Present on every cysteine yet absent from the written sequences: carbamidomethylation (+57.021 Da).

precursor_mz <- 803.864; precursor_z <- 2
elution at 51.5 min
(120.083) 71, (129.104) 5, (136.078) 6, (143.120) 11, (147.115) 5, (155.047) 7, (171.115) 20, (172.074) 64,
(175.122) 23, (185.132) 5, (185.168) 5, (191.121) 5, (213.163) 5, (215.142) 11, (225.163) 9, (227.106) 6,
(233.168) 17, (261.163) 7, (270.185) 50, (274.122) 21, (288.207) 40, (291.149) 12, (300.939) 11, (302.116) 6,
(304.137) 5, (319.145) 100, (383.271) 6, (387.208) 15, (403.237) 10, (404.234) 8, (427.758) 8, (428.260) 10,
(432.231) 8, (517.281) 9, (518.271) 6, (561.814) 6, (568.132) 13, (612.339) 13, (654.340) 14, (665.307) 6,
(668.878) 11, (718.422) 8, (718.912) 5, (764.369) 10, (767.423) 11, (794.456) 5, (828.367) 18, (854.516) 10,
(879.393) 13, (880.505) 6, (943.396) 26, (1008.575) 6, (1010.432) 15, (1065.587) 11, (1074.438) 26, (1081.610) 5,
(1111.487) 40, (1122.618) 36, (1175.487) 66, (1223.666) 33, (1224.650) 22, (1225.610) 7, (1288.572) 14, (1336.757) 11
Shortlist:
* GNFITMDYM(ox)DDIR [0.90]
Modifications: oxidation on M9
Formula: C68H103N17O24S2
Theoretical neutral mass: 1605.6803 Da
Share of listed intensity explained: 57%
Organism: Brochothrix thermosphacta
Precursor neutral mass: 1605.713 Da
Residues the ladder does not order: G1-N2, M9-D10
Identified fragments: b3 = 319.145, imm. F = 120.083, y9 = 1175.487, b2 = 172.074, y2 = 288.207, y9-64 = 1111.487, y7 = 943.396, y8 = 1074.438, y1 = 175.122, y6 = 828.367, int(FI-28) = 233.168, y10 = 1288.572, y7-64 = 879.393, a3 = 291.149, int(IT) = 215.142, y6-64 = 764.369, y3 = 403.237, a4 = 404.234, b4 = 432.231, int(FI) = 261.163, b2-17 = 155.047, y5 = 665.307, b3-17 = 302.116, imm. Y = 136.078
Another precursor seems to contribute: GIVLTGGGALLHNIDR, 2+, precursor 803.47. Ions: b2 = 171.115, b3 = 270.185, b4 = 383.271, y4 = 517.281, y5 = 654.340, y6 = 767.423, y9 = 1008.575, y11 = 1122.618, y12 = 1223.666, y13 = 1336.757

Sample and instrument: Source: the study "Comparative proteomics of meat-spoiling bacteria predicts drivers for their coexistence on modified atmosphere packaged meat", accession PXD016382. The sample was digested using trypsin. MS instrument: Q Exactive HF-X | fragmentation: HCD.